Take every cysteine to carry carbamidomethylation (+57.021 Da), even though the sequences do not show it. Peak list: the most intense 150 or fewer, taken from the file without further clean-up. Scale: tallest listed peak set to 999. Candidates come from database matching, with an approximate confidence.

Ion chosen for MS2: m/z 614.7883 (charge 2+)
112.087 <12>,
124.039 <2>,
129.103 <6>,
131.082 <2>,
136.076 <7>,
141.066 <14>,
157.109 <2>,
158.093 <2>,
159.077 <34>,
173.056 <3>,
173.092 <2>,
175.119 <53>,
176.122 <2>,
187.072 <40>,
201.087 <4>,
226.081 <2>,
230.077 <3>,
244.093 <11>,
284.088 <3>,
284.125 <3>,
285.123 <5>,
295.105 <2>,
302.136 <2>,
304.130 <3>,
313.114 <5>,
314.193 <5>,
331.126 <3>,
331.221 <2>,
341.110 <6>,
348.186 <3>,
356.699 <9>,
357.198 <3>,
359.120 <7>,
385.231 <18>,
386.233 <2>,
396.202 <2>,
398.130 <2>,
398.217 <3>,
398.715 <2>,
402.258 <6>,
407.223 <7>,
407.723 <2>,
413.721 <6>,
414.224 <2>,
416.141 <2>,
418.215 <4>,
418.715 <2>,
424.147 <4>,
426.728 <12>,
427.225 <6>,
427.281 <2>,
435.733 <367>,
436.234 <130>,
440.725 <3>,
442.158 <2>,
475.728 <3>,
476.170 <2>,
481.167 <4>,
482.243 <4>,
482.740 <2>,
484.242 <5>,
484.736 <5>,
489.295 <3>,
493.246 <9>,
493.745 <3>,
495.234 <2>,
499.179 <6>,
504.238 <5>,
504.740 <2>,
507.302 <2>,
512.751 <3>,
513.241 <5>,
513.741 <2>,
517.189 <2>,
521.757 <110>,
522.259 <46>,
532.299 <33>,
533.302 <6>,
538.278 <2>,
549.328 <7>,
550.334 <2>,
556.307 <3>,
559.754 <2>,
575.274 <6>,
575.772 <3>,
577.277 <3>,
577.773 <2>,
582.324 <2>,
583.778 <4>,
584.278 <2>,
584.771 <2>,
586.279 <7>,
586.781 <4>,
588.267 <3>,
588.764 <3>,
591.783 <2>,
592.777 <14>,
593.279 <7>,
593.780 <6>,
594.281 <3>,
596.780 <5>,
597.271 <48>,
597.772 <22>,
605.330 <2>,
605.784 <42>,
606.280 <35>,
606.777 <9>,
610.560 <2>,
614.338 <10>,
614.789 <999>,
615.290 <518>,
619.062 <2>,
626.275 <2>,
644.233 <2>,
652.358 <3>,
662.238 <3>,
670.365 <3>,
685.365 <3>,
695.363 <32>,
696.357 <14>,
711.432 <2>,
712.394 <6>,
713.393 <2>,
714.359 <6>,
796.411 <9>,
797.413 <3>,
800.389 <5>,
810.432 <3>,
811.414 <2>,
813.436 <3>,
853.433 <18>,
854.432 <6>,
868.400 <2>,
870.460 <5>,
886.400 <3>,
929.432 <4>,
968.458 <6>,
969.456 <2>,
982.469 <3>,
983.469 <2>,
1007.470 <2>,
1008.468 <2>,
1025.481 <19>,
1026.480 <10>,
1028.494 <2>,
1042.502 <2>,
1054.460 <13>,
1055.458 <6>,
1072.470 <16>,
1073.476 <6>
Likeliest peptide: GEGDGTYFARR (very strong)
Formula: C52H77N17O18 | Calculated monoisotopic mass: 1227.5632 Da | Neutral mass: 1227.562 Da | Residues whose order the peaks leave open: none
Fragment assignments: Imm-R-NH3 (112.087), Imm-Y (136.076), y1-H2O (157.109), y1-NH3 (158.093), a2 (159.077), int. GD (173.056), y1 (175.119), y1 isotope (176.122), b2 (187.072), b3-H2O (226.081), int. GDG (230.077), b3 (244.093), y2-NH3 (314.193), a4 (331.126), y2 (331.221), b4-H2O (341.110), y5-NH3++ (348.186), y5++ (356.699), y5++ isotope (357.198), b4 (359.120), y3-NH3 (385.231), y3-NH3 isotope (386.233), b5-H2O (398.130), y6-H2O++ (398.217), y6-H2O++ isotope (398.715), y3 (402.258), y6++ (407.223), y6++ isotope (407.723), b5 (416.141), y7-H2O++ (426.728), y7++ (435.733), y7++ isotope (436.234), y8-H2O++ (484.242), y8-NH3++ (484.736), y8++ (493.246), y8++ isotope (493.745), b6-H2O (499.179), y9-H2O++ (512.751), y9-NH3++ (513.241), y9-NH3++ isotope (513.741), b6 (517.189), y9++ (521.757), y9++ isotope (522.259), y4-NH3 (532.299), y4-NH3 isotope (533.302), int. YFAR (538.278), y4 (549.328), y4 isotope (550.334), y10-H2O++ (577.277), y10-H2O++ isotope (577.773), y10++ (586.279), y10++ isotope (586.781), prec-H2O++ (605.784), prec++ (614.789), prec++ isotope (615.290), b7-H2O (662.238), y5-NH3 (695.363), y5 (712.394), y5 isotope (713.393), y6-NH3 (796.411), y6-NH3 isotope (797.413), y6 (813.436), y7-NH3 (853.433), y7-NH3 isotope (854.432), y7 (870.460), y8-NH3 (968.458), y8-NH3 isotope (969.456), y9-NH3 (1025.481), y9-NH3 isotope (1026.480), y9 (1042.502), b10 (1054.460), b10 isotope (1055.458)

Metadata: Conditions of this sample: run type: standard. Peptide fragmentation: HCD. Material: synthetic peptides.